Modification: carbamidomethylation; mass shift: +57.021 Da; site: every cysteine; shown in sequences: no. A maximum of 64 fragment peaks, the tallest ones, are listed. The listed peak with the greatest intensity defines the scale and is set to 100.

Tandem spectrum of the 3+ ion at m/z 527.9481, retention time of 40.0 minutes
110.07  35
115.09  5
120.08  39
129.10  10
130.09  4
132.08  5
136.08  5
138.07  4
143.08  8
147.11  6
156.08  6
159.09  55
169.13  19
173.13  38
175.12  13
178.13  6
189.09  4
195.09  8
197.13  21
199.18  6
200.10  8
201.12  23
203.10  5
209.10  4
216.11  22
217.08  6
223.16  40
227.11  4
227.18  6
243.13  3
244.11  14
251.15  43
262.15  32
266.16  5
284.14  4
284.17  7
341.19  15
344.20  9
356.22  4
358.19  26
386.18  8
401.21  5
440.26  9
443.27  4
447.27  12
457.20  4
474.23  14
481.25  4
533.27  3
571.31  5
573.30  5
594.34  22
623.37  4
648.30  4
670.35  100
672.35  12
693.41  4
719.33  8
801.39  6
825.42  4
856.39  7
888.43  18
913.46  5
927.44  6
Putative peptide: HIPVFVSETMVGHK selected as M+1
Posterior probability: 0.90
Formula: C72H113N19O19S | Explained intensity: 36% | Observed mass: 1580.822 Da (M+1 peak) | Order taken from the database: H1-I2, P3-V4
Identified fragments: y1 (147.11); y2 (284.17); y3 (341.19); y4 (440.26); y5 (571.31); y6 (672.35); y7 (801.39); y8 (888.43); b2 (251.15); b4 (447.27); b5 (594.34); b6 (693.41); y1-H2O (129.10); y1-NH3 (130.09); y2-H2O (266.16); a2 (223.16); int(PVF) (344.20); int(PVFV) (443.27); imm(H) (110.07); imm(F) (120.08)
Probable second peptide in the scan: TVLLEVAHADAESAR, charge 3, m/z 527.95; its peaks: y1 (175.12); b2 (201.12); y5 (533.27); y6 (648.30); y7 (719.33); y8 (856.39)

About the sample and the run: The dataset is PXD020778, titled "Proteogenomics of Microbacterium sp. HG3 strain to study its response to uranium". Sample origin: Microbacterium sp. enzyme=trypsin. Analysis was carried out on Q Exactive HF.